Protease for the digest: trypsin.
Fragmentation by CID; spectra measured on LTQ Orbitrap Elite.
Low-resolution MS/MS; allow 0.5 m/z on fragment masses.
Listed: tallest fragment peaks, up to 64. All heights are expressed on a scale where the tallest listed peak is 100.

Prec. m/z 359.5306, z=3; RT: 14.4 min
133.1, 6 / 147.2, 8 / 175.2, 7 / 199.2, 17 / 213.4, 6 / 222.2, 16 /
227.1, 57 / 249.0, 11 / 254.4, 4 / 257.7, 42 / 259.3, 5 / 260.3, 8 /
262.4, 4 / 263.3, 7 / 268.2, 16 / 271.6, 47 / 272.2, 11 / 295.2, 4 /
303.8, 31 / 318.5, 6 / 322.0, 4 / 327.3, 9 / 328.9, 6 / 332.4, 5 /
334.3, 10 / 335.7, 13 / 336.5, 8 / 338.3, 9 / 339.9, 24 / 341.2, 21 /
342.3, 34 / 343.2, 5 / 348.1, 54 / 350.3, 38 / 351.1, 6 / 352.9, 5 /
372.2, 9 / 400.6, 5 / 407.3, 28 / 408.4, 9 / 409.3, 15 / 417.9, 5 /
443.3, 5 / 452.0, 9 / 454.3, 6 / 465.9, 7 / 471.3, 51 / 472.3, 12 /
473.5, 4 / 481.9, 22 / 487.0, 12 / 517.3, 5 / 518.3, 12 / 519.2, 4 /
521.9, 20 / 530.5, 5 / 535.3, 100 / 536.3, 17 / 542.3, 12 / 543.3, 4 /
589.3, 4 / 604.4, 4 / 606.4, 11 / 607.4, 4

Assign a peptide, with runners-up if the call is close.
NKEVAQM(ox)IK
Est. probability: 99%

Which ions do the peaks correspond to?
535.3 -> y4+ | 227.1 -> b4-H2O++ | 471.3 -> b4+ | 271.6 -> b5++ | 303.8 -> y5++ | 407.3 -> y3+ | 481.9 -> y8++ | 536.3 -> y4+ isotope | 268.2 -> y4++ | 335.7 -> b6++ | 542.3 -> b5+ | 472.3 -> b4+ isotope | 518.3 -> y4-NH3+ | 606.4 -> y5+ | 372.2 -> b3+ | 408.4 -> y3+ isotope | 260.3 -> y2+ | 147.2 -> y1+ | 465.9 -> b8++ | 417.9 -> y7++ | 519.2 -> y4-NH3+ isotope | 543.3 -> b5+ isotope | 607.4 -> y5+ isotope

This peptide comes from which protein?
Phosphoribosylformylglycinamidine synthase (purL, A0AAX3H3P0), residues 504 to 512; number of other genes with the same peptide: 2.

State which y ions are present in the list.
y1, y2, y3, y4, y5, y7 and y8.

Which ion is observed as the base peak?
What appears at m/z 535.3 is y4+, namely the last 4 residues (QMIK), charge 1+.

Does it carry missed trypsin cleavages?
1, located after K2.